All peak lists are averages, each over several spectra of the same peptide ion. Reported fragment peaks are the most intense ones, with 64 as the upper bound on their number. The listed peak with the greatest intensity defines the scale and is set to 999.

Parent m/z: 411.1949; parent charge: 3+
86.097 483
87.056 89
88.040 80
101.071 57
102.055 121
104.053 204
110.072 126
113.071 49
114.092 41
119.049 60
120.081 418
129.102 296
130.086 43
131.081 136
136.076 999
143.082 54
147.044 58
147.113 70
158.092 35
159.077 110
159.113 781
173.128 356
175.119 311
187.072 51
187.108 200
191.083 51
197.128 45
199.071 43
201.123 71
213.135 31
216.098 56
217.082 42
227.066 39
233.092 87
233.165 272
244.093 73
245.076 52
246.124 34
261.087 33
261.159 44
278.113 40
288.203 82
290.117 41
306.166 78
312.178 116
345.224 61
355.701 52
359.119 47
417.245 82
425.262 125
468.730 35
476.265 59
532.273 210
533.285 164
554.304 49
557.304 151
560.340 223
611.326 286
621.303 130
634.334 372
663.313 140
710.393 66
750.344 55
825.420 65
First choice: YNEDVGELHR
Posterior probability: 99%
Calculated monoisotopic mass: 1230.5629 Da
Cleavages seen: 8 of 9
Species: Escherichia coli
Stretches of unproven order: Y1-N2
Peak assignments:
136.076  imm Y
86.097  imm L/I
175.119  y1
611.326  y5
110.072  imm H
425.262  y3
102.055  imm E
312.178  y2
87.056  imm N
88.040  imm D
306.166  y5++
710.393  y6
825.420  y7
355.701  y6++
554.304  y4
359.119  int NED
278.113  b2
158.092  y1-NH3
468.730  y8-H2O++
261.087  b2-NH3
213.135  y3++

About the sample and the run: The biological source of the sample is Escherichia coli. Ions fragmented via HCD.